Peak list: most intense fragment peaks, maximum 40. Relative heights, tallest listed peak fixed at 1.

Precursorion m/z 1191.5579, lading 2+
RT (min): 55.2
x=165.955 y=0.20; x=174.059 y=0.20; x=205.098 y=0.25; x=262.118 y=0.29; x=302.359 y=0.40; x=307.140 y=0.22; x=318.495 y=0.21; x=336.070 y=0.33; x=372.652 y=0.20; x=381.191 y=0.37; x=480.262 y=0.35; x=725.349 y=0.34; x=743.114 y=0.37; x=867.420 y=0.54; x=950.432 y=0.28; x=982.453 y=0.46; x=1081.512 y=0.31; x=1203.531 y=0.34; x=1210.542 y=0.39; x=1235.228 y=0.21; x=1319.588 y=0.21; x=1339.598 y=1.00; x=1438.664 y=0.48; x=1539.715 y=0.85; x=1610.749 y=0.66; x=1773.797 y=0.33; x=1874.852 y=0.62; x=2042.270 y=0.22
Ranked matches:
1. GFGFVTYATVEEVDAAMNARPH (prob. 0.99)
Formula: C106H156N28O33S
Mass error: -4.1 ppm
Bonds covered: 14 of 21
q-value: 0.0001
Order not shown by the fragments: G1-F2, F4-V5, M17-N18, A19-H22
Ion assignments: 205.10 is b2, 262.12 is b3, 480.26 is y4, 725.35 is y6, 867.42 is y8, 982.45 is y9, 1081.51 is y10, 1210.54 is y11, 1339.60 is y12, 1438.66 is y13, 1539.72 is y14, 1610.75 is y15, 1773.80 is y16, 1874.85 is y17

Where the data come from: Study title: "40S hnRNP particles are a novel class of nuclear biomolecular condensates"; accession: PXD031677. Sample source (organism): Homo sapiens. Digestion enzyme: trypsin.